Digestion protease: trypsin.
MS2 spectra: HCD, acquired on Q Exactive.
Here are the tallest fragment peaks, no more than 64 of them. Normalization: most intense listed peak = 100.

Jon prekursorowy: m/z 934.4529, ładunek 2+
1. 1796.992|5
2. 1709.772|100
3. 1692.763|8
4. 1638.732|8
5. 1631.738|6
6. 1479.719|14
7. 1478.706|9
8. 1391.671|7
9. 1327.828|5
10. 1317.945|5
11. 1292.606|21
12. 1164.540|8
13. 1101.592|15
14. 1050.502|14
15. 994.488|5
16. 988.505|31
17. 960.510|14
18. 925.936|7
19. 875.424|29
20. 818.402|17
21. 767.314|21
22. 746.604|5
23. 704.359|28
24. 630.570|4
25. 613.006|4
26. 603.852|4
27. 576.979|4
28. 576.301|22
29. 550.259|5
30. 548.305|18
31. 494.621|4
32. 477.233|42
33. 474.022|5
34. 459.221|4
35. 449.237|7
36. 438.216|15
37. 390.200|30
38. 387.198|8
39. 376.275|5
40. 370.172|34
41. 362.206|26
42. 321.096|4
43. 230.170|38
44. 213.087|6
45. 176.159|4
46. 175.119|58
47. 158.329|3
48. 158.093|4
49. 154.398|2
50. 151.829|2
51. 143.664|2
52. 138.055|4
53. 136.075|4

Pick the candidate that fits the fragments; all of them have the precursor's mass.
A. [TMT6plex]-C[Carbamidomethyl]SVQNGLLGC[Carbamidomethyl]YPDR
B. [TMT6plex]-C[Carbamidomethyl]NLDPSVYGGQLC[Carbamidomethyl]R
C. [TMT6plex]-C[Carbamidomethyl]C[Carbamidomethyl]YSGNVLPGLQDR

A, sequence [TMT6plex]-C[Carbamidomethyl]SVQNGLLGC[Carbamidomethyl]YPDR. Totals of matched b and y ions: 17 for A, 5 for B and 3 for C.

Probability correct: 99%
Interpreted peaks: 175.119 y1 +R; 387.198 y3 +PD; 550.259 y4 +Y; 767.314 y6 +GC[Carbamidomethyl]; 1050.502 y9 +GLL; 1164.540 y10 +N; 1292.606 y11 +Q; 1391.671 y12 +V; 1478.706 y13 +S; 390.200 b1 +[TMT6plex]-C[Carbamidomethyl]; 477.233 b2 +S; 576.301 b3 +V; 704.359 b4 +Q; 818.402 b5 +N; 875.424 b6 +G; 988.505 b7 +L; 1101.592 b8 +L; 158.093 y1-NH3; 370.172 y3-NH3; 459.221 b2-H2O; 362.206 a1; 449.237 a2; 548.305 a3; 960.510 a7; 925.936 precursor-NH3²⁺; 213.087 internal PD; 136.075 Y immonium; 230.170 tag ion; 1479.719 y13 iso1